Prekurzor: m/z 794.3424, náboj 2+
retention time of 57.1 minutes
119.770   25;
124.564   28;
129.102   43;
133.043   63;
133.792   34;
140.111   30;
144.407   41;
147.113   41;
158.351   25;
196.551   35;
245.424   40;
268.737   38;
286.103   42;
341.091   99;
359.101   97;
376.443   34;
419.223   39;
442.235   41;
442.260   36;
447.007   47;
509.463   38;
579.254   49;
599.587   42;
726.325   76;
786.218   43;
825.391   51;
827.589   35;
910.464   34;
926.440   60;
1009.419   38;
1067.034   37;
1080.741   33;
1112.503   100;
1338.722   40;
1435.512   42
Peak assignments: 147.113 y1 +K; 419.223 y4 +ANS; 579.254 y5 +C(+57.02); 726.325 y6 +F; 825.391 y7 +V; 926.440 y8 +T; 1112.503 y10 +DA; 1009.419 b9; 129.102 y1-H2O; 359.101 b3-H2O; 133.043 immonium C(cam)
Interpretation: ESC(+57.02)VDATVFC(+57.02)ANSK
Estimated confidence: almost certain
Alternative assignments: none found
Error: -0.2 ppm | Matched intensity: 41% | Backbone bonds with an ion: 7 of 13 | Protein's organism: Sparus aurata | Neutral mass: 1586.670 Da | Order not fixed by the main ion series: E1-V4, D5-A6, A11-S13

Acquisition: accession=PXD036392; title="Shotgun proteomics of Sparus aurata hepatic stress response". The sample comes from Sparus aurata. Recorded for this sample: material: liver; trial: net handling; time: 45 days. Protein digestion was performed with trypsin. Instrument | Q Exactive.